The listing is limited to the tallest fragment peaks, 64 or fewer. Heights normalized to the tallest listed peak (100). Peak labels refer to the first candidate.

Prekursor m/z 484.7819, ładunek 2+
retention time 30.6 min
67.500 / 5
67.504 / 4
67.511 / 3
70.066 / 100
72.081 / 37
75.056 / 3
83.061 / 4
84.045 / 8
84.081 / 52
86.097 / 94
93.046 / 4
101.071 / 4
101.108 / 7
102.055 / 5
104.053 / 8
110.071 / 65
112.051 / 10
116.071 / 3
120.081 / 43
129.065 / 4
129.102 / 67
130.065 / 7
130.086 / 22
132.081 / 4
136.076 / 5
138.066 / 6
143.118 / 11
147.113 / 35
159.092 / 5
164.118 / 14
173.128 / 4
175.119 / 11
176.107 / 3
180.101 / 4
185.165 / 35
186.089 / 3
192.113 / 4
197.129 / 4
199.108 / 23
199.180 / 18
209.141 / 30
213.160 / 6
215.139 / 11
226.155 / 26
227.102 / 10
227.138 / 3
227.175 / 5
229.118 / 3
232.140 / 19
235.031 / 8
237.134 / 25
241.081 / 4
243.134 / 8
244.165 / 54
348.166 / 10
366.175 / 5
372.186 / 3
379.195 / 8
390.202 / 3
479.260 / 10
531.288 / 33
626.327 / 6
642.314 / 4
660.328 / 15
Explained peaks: 70.066: imm. P, 86.097: imm. L/I, 129.102: y1-H2O, 110.071: imm. H, 244.165: y2, 84.081: imm. K-NH3, 120.081: imm. F, 72.081: imm. V, 147.113: y1, 209.141: a2, 226.155: y2-H2O, 237.134: b2, 130.086: y1-NH3, 215.139: internal-EI-CO, 479.260: b4, 348.166: b3-H2O, 243.134: internal-EI, 84.045: imm. E-H2O, 101.108: imm. K, 626.327: b5, 366.175: b3, 102.055: imm. E, 197.129: internal-VP, 229.118: internal-VE, 227.138: y2-NH3, 390.202: internal-EIF
Putative peptide: HVEIFVPK
Estimated confidence: very strong
Close rivals: n/a
Modifications: none
Elemental formula: C47H73N11O11
Explained intensity: 69%
Protein match: Diacylglycerol kinase (dagK, A0A0B6AQ41)
Order taken from the database: H1-V2

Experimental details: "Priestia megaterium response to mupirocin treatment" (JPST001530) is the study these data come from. Organism(s): Priestia megaterium NBRC 15308 = ATCC 14581. Conditions of this sample: strain: NBRC 15308 (ATCC 14581). enzyme=trypsin. Measured on Q Exactive.